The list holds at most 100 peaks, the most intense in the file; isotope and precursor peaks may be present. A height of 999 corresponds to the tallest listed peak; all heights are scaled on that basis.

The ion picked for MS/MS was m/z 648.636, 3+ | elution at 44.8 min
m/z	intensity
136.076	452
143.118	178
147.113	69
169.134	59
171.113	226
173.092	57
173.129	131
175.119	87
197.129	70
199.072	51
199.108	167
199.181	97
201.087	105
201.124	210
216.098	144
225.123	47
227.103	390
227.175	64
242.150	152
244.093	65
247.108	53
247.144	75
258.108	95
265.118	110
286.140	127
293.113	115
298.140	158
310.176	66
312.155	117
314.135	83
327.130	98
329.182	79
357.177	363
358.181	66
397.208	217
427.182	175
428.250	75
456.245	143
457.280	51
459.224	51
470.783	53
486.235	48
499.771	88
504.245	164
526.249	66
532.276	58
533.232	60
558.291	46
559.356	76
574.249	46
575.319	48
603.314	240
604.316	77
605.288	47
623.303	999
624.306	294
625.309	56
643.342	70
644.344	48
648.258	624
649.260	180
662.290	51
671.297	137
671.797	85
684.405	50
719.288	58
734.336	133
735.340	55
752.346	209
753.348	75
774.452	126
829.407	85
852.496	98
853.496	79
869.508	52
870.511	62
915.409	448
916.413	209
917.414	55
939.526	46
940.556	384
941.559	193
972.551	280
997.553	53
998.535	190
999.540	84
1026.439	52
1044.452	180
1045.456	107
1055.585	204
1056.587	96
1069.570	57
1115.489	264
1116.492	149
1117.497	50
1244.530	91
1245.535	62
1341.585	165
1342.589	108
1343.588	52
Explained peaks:
  136.076 imm(Y)
  143.118 a2
  147.113 y1
  171.113 b2
  173.092 int EA-CO
  199.108 y3++
  201.087 int EA
  227.103 int PE
  242.150 b3
  247.144 int VF
  258.108 int AAD
  265.118 int EY-CO
  286.140 int ADV
  293.113 int EY
  298.140 int PEA
  310.176 y2
  312.155 y5++
  314.135 int PES
  329.182 a4
  357.177 b4
  358.181 b4 iso1
  397.208 y3
  427.182 int PEAE
  428.250 a5
  456.245 b5
  459.224 int DVFP
  526.249 y4
  575.319 a6
  603.314 b6
  604.316 b6 iso1
  605.288 y5-H2O
  623.303 y5
  624.306 y5 iso1
  625.309 y5 iso2
  662.290 y11-H2O++
  671.297 y11++
  671.797 y11++ iso1
  719.288 int PEAEYE
  734.336 y6-H2O
  735.340 y6-H2O iso1
  752.346 y6
  753.348 y6 iso1
  829.407 b8
  915.409 y7
  916.413 y7 iso1
  917.414 y7 iso2
  1026.439 y8-H2O
  1044.452 y8
  1045.456 y8 iso1
  1115.489 y9
  1116.492 y9 iso1
  1117.497 y9 iso2
  1244.530 y10
  1245.535 y10 iso1
  1341.585 y11
  1342.589 y11 iso1
  1343.588 y11 iso2
ID: VAADVFPEAEYEPESYK
Estimated confidence: 0.99
Modifications: none
Chemical formula: C89H126N18O31
Bond coverage: 15 of 16
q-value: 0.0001
Organism: Synechocystis sp.
Precursor neutral mass: 1942.886 Da
Stretches of unproven order: V1-A2

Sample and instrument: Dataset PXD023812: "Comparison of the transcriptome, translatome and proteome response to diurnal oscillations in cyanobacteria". Sample origin: Synechocystis sp. PCC 6803 substr. GT-I. Experimental condition: strain: PCC 6803 substrain GT-I; material: cells; medium: BG-11; setting: turbidostat photobioreactor, artificial day-night light regime, 7% CO2. Proteins were proteolysed with trypsin. MS2 spectra: HCD, acquired on Q Exactive HF.